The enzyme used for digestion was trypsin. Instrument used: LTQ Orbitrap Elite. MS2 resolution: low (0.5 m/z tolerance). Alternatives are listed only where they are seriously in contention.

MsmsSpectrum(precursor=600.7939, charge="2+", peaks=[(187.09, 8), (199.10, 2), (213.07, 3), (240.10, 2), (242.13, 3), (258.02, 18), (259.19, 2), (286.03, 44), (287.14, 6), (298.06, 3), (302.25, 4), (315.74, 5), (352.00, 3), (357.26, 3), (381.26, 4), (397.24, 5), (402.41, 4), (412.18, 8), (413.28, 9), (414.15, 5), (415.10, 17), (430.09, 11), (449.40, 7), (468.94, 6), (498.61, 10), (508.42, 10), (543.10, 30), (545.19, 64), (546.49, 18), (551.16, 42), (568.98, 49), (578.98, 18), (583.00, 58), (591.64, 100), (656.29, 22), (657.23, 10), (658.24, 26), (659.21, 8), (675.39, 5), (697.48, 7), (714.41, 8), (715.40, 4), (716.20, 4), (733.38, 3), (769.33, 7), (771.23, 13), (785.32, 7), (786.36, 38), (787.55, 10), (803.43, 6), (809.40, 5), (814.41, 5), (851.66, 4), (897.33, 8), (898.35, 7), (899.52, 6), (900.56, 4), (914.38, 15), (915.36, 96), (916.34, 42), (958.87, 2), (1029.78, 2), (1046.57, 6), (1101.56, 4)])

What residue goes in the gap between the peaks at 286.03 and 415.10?
The gap equals 129.07 and corresponds to glutamate (E), which has a residue mass of 129.04.

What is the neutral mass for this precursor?
That works out to 1199.573 Da: (m/z − 1.00728) × 2.

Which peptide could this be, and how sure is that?
VWEQIDQM[+15.9949]K[+8.0142]
Certainty: very strong, 99%

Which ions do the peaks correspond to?
a2 = 258.02 | b2 = 286.03 | b3-H2O = 397.24 | y3-H2O = 412.18 | b3 = 415.10 | y3 = 430.09 | b4 = 543.10 | y4 = 545.19 | y8^2 = 551.16 | parent-H2O^2 = 591.64 | b5 = 656.29 | b5+i = 657.23 | y5 = 658.24 | y5+i = 659.21 | y6-NH3 = 769.33 | b6 = 771.23 | y6 = 786.36 | y6+i = 787.55 | y7-H2O = 897.33 | y7 = 915.36 | y7+i = 916.34 | y8 = 1101.56